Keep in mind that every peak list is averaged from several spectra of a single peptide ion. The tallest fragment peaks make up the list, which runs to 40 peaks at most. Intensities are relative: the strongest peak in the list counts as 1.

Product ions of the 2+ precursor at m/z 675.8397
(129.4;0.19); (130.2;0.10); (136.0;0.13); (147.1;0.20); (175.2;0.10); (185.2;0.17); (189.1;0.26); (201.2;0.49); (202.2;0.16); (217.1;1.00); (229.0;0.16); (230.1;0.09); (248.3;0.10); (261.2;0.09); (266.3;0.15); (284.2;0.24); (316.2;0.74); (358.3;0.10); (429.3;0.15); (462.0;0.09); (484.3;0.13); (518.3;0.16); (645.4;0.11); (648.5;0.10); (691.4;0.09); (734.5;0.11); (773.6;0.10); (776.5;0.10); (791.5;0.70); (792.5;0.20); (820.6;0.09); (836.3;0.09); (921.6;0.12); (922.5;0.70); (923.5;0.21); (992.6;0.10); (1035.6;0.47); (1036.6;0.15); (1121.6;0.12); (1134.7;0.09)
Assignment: SEVLMGSYSLHK, high, 99%
Mods: none
Elemental formula: C59H95N15O19S
Calculated mass: 1349.6649 Da
Backbone bonds with an ion: 8 of 11
Assigned peaks:
* 147.1 = y1
* 189.1 = a2
* 217.1 = b2
* 266.3 = y2-H2O
* 284.2 = y2
* 316.2 = b3
* 429.3 = b4
* 462.0 = y8++
* 484.3 = y4
* 518.3 = y9++
* 734.5 = y6
* 791.5 = y7
* 792.5 = y7 M+1
* 922.5 = y8
* 923.5 = y8 M+1
* 1035.6 = y9
* 1036.6 = y9 M+1
* 1134.7 = y10

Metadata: Species sampled: Zea mays. Peptide fragmentation: HCD. MS2 resolution: low (0.5 m/z tolerance).